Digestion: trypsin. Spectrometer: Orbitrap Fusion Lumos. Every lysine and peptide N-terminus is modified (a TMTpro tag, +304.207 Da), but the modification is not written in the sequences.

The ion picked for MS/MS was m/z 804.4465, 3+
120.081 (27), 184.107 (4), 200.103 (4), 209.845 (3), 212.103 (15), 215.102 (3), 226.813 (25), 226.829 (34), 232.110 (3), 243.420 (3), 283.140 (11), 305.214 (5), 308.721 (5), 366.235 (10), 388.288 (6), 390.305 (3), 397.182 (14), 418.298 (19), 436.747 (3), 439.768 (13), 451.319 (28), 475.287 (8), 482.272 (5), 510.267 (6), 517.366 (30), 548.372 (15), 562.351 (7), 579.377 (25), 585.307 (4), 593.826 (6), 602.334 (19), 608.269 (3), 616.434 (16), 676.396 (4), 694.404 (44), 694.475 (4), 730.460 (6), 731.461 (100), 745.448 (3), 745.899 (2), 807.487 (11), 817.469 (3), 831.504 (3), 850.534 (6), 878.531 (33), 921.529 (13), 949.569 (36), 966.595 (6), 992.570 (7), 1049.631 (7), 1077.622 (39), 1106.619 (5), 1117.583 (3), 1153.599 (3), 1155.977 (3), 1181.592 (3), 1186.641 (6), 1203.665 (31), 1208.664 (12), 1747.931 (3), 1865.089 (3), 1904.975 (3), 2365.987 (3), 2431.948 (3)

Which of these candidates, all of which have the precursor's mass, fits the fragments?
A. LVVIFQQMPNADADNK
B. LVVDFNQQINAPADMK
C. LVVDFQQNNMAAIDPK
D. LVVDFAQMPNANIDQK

Final answer: D, LVVDFAQMPNANIDQK. Series b and y, matched ions: 4 for A, 7 for B, 7 for C and 17 for D.

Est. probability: 99%
Assigned peaks:
451.319  y1 +K
579.377  y2 +Q
694.404  y3 +D
807.487  y4 +I
921.529  y5 +N
992.570  y6 +A
1106.619  y7 +N
1203.665  y8 +P
602.334  y8 2+
418.298  b1 +L
517.366  b2 +V
616.434  b3 +V
731.461  b4 +D
878.531  b5 +F
949.569  b6 +A
1077.622  b7 +Q
1208.664  b8 +M
562.351  y2-NH3
676.396  y3-H2O
1186.641  y8-NH3
593.826  y8-NH3 2+
390.305  a1
850.534  a5
1049.631  a7
184.107  int. PN-CO
200.103  int. AQ
212.103  int. PN
215.102  int. VD
283.140  int. PNA
397.182  int. PNAN
510.267  int. PNANI
120.081  Imm-F
305.214  whole tag